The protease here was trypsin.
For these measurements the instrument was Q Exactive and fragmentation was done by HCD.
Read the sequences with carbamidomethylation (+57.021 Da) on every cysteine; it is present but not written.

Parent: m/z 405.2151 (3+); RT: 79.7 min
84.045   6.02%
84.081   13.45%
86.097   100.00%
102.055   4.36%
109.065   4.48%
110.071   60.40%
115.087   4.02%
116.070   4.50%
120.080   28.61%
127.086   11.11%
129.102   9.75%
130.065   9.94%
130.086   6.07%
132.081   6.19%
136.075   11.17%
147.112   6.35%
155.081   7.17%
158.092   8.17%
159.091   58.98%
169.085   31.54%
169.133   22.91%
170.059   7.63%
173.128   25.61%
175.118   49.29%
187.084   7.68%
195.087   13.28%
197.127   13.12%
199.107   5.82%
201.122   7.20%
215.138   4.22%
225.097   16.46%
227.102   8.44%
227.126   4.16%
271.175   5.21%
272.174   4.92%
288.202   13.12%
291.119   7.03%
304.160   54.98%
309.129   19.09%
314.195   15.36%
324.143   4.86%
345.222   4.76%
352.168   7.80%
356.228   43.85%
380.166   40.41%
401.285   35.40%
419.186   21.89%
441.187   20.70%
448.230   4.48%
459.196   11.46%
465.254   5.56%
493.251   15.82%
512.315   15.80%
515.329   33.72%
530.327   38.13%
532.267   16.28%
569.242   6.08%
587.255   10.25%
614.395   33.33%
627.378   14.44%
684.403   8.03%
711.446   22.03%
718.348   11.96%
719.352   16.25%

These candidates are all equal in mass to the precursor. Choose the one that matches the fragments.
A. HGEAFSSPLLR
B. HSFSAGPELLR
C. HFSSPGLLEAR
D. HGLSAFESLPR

B

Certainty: 0.99
Matched peaks: 84.045 imm(E-H2O), 86.097 imm(L/I), 102.055 imm(E), 110.071 imm(H), 120.080 imm(F), 127.086 internal-GP-CO, 155.081 internal-GP, 158.092 y1-NH3, 175.118 y1, 199.107 internal-PE-CO, 225.097 b2, 227.102 internal-PE, 271.175 y2-NH3, 288.202 y2, 314.195 y5²⁺, 401.285 y3, 441.187 b4-H2O, 459.196 b4, 512.315 y4-H2O, 530.327 y4, 569.242 b6-H2O, 587.255 b6, 627.378 y5, 684.403 y6